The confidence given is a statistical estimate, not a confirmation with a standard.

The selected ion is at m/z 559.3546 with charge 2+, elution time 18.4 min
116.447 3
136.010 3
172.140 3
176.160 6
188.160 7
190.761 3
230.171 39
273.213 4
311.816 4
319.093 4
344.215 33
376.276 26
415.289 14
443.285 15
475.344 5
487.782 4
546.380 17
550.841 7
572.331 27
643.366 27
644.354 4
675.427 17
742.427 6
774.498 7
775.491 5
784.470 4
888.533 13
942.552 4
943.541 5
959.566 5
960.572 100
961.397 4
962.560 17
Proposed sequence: (+229.16)-GGVEAVK(+229.16), 0.98
Mods: a TMT 6/10/11-plex tag on the N-terminus and a TMT 6/10/11-plex tag on K7 | Elemental formula: C44[13C]8H90N10[15N]2O14 | Monoisotopic mass: 1116.6909 Da | Error: +3.4 ppm | Explained intensity: 54% | Protein: Actin nucleation-promoting factor WASL (WASL, O00401) | Protein positions: 263-269 | Organism: Homo sapiens | Precursor neutral mass: 1116.695 Da | Specificity: one end was not made by the enzyme | Residues the ladder does not order: G1-G2
What each peak is: 230.171 whole tag; 344.215 b2; 376.276 y1; 415.289 a3; 443.285 b3; 475.344 y2; 546.380 y3; 550.841 precursor-NH3++; 572.331 b4; 643.366 b5; 675.427 y4; 742.427 b6; 774.498 y5

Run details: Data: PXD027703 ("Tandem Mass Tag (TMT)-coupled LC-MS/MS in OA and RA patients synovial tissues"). The biological material was derived from Homo sapiens. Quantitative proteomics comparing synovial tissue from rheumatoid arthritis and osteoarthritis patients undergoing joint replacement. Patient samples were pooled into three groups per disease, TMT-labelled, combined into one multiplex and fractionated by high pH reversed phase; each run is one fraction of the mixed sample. Conditions of this sample: run type: fraction series; material: synovial tissue; mixed groups: rheumatoid arthritis pools and osteoarthritis pools; extract: high pH reversed-phase peptide fraction. Cleavage enzyme: trypsin. Mass spectrometer Q Exactive, fragmentation HCD.